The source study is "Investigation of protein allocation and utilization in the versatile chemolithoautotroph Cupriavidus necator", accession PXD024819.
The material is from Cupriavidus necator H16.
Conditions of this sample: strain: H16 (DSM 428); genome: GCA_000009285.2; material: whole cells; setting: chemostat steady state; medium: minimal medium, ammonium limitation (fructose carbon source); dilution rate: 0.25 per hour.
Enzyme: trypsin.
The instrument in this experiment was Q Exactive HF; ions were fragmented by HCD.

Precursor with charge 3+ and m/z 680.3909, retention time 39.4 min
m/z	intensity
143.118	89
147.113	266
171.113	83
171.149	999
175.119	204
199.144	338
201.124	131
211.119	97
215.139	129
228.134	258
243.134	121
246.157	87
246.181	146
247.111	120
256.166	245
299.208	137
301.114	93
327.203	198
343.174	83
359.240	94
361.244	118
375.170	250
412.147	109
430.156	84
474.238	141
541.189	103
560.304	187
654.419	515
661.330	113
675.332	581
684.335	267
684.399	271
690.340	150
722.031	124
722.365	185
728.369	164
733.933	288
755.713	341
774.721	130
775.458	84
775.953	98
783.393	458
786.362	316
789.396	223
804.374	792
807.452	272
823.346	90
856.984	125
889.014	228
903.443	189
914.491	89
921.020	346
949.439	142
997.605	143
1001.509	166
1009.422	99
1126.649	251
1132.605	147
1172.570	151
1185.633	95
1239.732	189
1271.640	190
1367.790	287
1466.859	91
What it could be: {"VVGAVM[Oxidation]VGAIETNKPPVTLK": "99%"}
Calculated mass: 2038.1496 Da
Precursor mass error: +0.6 ppm
Bonds covered: 12 of 19
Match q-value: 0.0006
Organism: Cupriavidus necator
Fragment assignments:
147.113 y1
361.244 y3
654.419 y6
997.605 y9
1126.649 y10
1239.732 y11
1367.790 y13
684.399 y13++
1466.859 y14
733.933 y14++
807.452 y15++
856.984 y16++
921.020 y18++
199.144 b2
256.166 b3
327.203 b4
889.014 y18-CH4SO++
171.149 a2
299.208 a4
228.134 VGA internal
375.170 GAVM[Oxidation] internal